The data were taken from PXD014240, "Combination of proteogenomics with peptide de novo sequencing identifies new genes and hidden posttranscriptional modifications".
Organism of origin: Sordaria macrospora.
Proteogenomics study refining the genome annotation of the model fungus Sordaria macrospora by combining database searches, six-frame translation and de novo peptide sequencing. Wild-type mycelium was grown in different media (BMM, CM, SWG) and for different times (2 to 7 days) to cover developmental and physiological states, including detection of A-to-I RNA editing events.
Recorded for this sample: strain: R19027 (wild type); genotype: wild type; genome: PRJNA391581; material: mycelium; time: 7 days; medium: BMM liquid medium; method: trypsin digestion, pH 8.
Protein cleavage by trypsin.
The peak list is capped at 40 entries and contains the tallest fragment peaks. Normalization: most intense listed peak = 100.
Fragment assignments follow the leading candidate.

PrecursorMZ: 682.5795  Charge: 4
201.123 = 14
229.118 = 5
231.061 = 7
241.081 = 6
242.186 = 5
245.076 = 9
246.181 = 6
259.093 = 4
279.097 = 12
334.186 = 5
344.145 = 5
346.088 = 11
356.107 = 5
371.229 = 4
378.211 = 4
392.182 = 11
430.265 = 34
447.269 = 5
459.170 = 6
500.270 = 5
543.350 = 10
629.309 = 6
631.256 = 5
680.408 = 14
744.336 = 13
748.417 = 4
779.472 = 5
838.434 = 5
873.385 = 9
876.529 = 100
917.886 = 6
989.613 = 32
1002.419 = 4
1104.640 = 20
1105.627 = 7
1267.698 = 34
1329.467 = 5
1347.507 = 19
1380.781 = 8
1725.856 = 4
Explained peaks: 876.53 -> y8 | 430.27 -> y4 | 1267.70 -> y11 | 989.61 -> y9 | 1104.64 -> y10 | 1347.51 -> b11 | 680.41 -> y6 | 201.12 -> int DL-CO | 744.34 -> b6 | 279.10 -> int YD | 392.18 -> int DLY | 346.09 -> int DDD | 543.35 -> y5 | 245.08 -> int ED | 873.39 -> b7 | 1380.78 -> y12 | 231.06 -> int DD | 629.31 -> b5 | 246.18 -> y2 | 241.08 -> int EE-H2O | 459.17 -> int DDDL | 229.12 -> int DL | 334.19 -> int PVH | 447.27 -> int LPVH | 242.19 -> b2 | 344.15 -> int DDL | 500.27 -> b4 | 779.47 -> y7 | 1002.42 -> b8 | 371.23 -> b3 | 748.42 -> y13++ | 1725.86 -> y15 | 259.09 -> int EE
Peptide: IKEEEDEEDDDLYDLPVHLPSVK
P(correct): 0.99
Mods: none; Formula: C119H183N27O46; Theoretical neutral mass: 2726.2811 Da; Mass error: +2.9 ppm; Bond coverage: 18 of 22; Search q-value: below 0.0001; Protein match: Uncharacterized protein (SMACR_03397, A0A8S8ZXE4); Taxon: Sordaria macrospora; Order taken from the database: I1-K2, P20-S21, V22-K23